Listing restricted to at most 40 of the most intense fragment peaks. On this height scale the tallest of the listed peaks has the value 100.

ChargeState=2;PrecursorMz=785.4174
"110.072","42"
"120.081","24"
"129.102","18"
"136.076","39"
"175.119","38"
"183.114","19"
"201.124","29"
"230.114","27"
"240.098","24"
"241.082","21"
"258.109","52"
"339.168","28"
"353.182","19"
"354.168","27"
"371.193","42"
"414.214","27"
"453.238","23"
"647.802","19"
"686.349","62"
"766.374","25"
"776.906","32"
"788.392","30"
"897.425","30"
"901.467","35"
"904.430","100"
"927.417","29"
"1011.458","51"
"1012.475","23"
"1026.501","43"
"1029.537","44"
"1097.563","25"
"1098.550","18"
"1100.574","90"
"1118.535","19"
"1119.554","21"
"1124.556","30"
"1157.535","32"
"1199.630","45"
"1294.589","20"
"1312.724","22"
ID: QEIVAQLQNEEIR
Confidence: 0.99
PTMs: none; Theoretical neutral mass: 1568.8158 Da; Error: +2.8 ppm; Cleavages seen: 7 of 12; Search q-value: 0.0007; Observed mass: 1568.820 Da; Peptide ends: one end was not made by the enzyme; Residues whose order the peaks leave open: Q1-E2, Q8-I12
Assignments: y1 = 175.119 | a2 = 230.114 | b2-H2O = 240.098 | b2-NH3 = 241.082 | b2 = 258.109 | b3-H2O = 353.182 | b3-NH3 = 354.168 | b3 = 371.193 | b4-NH3 = 453.238 | parent-NH3++ = 776.906 | y6 = 788.392 | y7 = 901.467 | y8 = 1029.537 | y9 = 1100.574 | y10 = 1199.630 | y11 = 1312.724

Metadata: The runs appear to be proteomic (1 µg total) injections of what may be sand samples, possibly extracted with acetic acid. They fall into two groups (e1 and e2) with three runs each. Digest: trypsin. Precursors were fragmented using HCD.